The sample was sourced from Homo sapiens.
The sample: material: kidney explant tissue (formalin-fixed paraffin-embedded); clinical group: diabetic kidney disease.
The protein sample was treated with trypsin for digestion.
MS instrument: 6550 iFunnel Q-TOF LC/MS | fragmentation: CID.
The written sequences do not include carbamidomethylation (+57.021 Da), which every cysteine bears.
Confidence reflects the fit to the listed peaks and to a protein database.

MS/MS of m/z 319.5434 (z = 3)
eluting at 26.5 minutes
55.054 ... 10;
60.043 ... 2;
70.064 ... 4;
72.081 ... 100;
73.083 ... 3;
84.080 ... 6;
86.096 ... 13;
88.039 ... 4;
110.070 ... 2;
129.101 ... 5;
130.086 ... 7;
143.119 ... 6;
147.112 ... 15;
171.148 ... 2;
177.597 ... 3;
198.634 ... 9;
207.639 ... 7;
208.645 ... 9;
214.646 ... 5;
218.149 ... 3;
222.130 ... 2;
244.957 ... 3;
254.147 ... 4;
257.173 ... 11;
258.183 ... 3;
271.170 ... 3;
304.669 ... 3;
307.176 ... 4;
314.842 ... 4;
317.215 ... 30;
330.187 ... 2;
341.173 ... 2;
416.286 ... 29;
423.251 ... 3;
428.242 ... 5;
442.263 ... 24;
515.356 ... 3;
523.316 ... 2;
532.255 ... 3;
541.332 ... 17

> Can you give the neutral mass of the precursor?
955.608 Da; that is (m/z − 1.00728) times 3.

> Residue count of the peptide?
Residue count: 9.

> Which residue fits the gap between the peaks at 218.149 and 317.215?
The peaks are 99.066 apart, matching valine (V) with residue mass 99.068.

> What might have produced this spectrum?
GLELKVVAK
Assignment confidence: good

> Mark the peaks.
72.08 immonium V, 317.22 y3, 416.29 y4, 541.33 b5, 147.11 y1, 86.10 immonium L/I, 208.65 y4(2+), 130.09 y1-NH3, 84.08 immonium K-NH3, 143.12 a2, 129.10 y1-H2O, 218.15 y2, 271.17 b5(2+), 73.08 immonium V isotope, 523.32 b5-H2O